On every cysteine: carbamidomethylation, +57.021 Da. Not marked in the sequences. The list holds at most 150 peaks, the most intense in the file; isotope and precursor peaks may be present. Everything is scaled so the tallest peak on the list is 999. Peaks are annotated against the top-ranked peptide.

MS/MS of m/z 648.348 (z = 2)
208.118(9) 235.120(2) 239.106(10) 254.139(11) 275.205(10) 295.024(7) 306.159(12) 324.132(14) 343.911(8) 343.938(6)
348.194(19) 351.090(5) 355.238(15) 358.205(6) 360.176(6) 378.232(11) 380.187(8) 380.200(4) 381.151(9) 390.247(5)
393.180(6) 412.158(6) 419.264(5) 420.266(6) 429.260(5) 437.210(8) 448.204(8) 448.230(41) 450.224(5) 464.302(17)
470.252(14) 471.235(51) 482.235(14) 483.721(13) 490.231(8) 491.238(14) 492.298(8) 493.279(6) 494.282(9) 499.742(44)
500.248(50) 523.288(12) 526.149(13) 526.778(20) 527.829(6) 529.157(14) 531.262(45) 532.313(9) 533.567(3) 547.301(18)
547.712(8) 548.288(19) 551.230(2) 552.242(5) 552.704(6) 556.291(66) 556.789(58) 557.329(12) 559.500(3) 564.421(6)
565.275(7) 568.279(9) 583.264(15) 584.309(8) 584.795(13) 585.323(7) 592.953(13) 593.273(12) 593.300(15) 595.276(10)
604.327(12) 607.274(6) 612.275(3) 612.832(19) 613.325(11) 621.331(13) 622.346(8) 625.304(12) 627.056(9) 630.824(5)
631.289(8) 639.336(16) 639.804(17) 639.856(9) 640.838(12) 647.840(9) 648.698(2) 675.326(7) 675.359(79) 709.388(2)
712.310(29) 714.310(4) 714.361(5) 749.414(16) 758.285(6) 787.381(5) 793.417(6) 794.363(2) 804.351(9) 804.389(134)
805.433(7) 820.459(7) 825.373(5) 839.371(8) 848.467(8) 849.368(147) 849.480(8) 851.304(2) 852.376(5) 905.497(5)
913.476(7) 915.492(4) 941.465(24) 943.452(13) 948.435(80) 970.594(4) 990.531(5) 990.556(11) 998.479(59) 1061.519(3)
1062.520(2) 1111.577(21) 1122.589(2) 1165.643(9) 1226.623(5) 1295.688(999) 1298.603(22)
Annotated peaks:
- 306.159: y2
- 448.230: y4
- 547.301: y5
- 675.359: y6
- 804.389: y7
- 941.465: y8
- 471.235: y8++
- 998.479: y9
- 499.742: y9++
- 1111.577: y10
- 556.291: y10++
- 612.832: y11++
- 355.238: b4
- 492.298: b5
- 621.331: b6
- 848.467: b8
- 990.556: b10
- 360.176: y3-NH3
- 787.381: y7-NH3
- 491.238: y9-NH3++
- 604.327: y11-NH3++
- 639.336: precursor-H2O++
- 1295.688: precursor
- 324.132: int. GHE
- 556.789: y10++ isotope
Call: ALIGHEQVAAMR 99%
Modifications: none
Observed mass: 1294.681 Da
Probable second peptide in the scan: AYLVHEYMNR (2+, m/z 648.31): b3 348.194, y4 583.264, y5 712.310, y6 849.368, y7 948.435, y8 1061.519

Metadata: The sample analysed here came from Caulobacter vibrioides NA1000. Experimental condition: strain: NA1000; medium: PYE. Digest: trypsin. The instrument was timsTOF Pro.